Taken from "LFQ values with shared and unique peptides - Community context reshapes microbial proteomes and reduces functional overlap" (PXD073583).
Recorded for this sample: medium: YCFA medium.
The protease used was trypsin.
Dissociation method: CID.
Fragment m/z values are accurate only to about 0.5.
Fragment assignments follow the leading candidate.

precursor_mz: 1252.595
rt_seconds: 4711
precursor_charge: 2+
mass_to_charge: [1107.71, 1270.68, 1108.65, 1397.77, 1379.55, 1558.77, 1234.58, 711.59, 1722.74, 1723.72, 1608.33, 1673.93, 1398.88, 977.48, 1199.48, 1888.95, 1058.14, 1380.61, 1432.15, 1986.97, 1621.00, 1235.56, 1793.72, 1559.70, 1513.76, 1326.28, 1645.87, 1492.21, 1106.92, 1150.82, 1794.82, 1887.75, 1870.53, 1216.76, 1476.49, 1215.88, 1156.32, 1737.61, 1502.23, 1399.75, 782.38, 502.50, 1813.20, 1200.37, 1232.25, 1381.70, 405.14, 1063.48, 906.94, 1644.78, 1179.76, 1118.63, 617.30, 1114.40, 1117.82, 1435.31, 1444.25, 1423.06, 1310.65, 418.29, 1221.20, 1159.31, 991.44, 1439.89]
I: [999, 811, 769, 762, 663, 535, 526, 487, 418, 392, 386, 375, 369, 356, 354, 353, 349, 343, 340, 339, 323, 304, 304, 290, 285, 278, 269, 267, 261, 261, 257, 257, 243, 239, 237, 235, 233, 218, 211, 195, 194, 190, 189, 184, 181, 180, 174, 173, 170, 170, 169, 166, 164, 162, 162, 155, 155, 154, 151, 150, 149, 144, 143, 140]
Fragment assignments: y6 (711.59), y7 (782.38), y10 (1107.71), y11 (1270.68), y13 (1513.76), y14 (1644.78), y17 (1887.75), y18 (1986.97), y21(2+) (1150.82), b4 (405.14), b6 (617.30), b10 (991.44), b12 (1234.58), b13 (1397.77), b16 (1722.74), b17 (1793.72), b13-H2O (1379.55), y10 isotope (1108.65), b12 isotope (1235.56), b13-H2O isotope (1380.61), b16 isotope (1723.72), b17 isotope (1794.82)
Likeliest peptide: GFEAIVGGEMDQYPEVAFFNVGK
Est. probability: 99%
Molecular formula: C115H166N26O35S | Monoisotopic mass: 2503.1730 Da | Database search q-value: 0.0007 | Organism: Butyrivibrio fibrisolvens | Neutral mass: 2503.175 Da | Order not fixed by the main ion series: G1-F2, E3-A4, G7-E9, D11-Q12, P14-V16, F18-K23